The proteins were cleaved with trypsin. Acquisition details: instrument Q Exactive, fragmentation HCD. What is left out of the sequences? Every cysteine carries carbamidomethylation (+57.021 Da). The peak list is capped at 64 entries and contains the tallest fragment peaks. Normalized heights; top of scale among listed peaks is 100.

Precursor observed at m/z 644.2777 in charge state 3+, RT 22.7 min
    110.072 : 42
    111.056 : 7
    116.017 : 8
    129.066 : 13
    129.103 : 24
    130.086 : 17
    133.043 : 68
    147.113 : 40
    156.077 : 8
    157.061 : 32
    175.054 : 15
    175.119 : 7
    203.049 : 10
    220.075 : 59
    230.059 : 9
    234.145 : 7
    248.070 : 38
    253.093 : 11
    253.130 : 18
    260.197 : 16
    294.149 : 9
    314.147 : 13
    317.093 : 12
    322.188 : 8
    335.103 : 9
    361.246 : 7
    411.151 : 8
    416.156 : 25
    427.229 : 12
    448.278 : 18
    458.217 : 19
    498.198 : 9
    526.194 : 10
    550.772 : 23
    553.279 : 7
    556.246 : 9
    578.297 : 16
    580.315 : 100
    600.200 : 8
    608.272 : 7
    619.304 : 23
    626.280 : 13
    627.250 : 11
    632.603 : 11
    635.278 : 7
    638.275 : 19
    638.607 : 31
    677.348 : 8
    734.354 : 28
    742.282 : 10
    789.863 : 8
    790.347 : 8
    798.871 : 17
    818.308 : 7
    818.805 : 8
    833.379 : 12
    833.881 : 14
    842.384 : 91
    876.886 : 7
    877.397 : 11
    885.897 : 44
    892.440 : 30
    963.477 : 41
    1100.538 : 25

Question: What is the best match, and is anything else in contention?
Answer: CSSETEHHASQNDSTLK [secure, 99%]

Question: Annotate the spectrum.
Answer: 842.384 (y15(2+)); 133.043 (a1); 220.075 (a2); 885.897 (y16(2+)); 110.072 (immonium H); 963.477 (y9); 147.113 (y1); 248.070 (b2); 638.607 (precursor-NH3(3+)); 892.440 (y8); 734.354 (y13(2+)); 1100.538 (y10); 416.156 (b7(2+)); 129.103 (y1-H2O); 550.772 (y10(2+)); 619.304 (y11(2+)); 638.275 (precursor-H2O(3+)); 448.278 (y4); 130.086 (y1-NH3); 798.871 (y14(2+)); 260.197 (y2); 833.881 (y15-H2O(2+) isotope); 317.093 (b3-H2O); 833.379 (y15-H2O(2+)); 877.397 (y16-NH3(2+)); 742.282 (b13(2+)); 230.059 (b2-H2O); 335.103 (b3); 677.348 (y6); 790.347 (y14-NH3(2+)); 789.863 (y14-H2O(2+)); 361.246 (y3)

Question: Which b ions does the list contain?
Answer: b2, b3, b7 and b13.

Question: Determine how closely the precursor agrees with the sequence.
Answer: The computed m/z is 644.2780; the error is therefore -0.5 ppm.

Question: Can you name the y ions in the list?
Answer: y1, y2, y3, y4, y6, y8, y9, y10, y11, y13, y14, y15 and y16.

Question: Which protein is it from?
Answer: E3 ubiquitin-protein ligase E3D (UBE3D, A0A8V0XJC4, Gallus gallus), residues 180 to 196.